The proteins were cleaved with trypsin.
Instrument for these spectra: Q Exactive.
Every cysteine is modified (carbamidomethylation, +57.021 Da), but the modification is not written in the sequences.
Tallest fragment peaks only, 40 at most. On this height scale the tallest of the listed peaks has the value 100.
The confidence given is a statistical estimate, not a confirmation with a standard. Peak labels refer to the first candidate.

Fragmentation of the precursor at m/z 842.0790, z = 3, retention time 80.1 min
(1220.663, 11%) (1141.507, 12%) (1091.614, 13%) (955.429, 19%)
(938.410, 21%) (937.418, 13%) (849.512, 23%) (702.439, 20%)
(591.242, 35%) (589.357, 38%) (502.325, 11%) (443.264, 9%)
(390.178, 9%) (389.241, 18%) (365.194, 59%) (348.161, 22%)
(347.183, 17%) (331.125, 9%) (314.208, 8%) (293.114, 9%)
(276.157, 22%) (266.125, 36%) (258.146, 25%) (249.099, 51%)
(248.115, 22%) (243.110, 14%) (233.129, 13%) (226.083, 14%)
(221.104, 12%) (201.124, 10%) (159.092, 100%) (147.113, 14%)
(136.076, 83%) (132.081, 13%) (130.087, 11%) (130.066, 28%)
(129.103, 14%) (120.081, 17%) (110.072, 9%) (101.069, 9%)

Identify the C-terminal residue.
Lysine [K].

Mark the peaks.
147.113 [y1+], 276.157 [y2+], 389.241 [y3+], 502.325 [y4+], 589.357 [y5+], 702.439 [y6+], 849.512 [y7+], 1091.614 [y9+], 1220.663 [y10+], 266.125 [b2+], 365.194 [b3+], 955.429 [b8+], 1141.507 [b9+], 129.103 [y1-H2O+], 130.087 [y1-NH3+], 258.146 [y2-H2O+], 248.115 [b2-H2O+], 249.099 [b2-NH3+], 347.183 [b3-H2O+], 937.418 [b8-H2O+], 938.410 [b8-NH3+], 101.069 [a1+], 201.124 [int IS], 243.110 [int NQ], 293.114 [int YE], 314.208 [int ISL], 331.125 [int SQD], 390.178 [int NQF], 591.242 [int PYSQD], 110.072 [imm. H], 120.081 [imm. F], 136.076 [imm. Y], 159.092 [imm. W]

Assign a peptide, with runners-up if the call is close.
QHVPYSQDWYENQFISLIEK, 0.99

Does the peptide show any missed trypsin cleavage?
Zero missed sites.

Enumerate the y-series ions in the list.
y1, y2, y3, y4, y5, y6, y7, y9 and y10.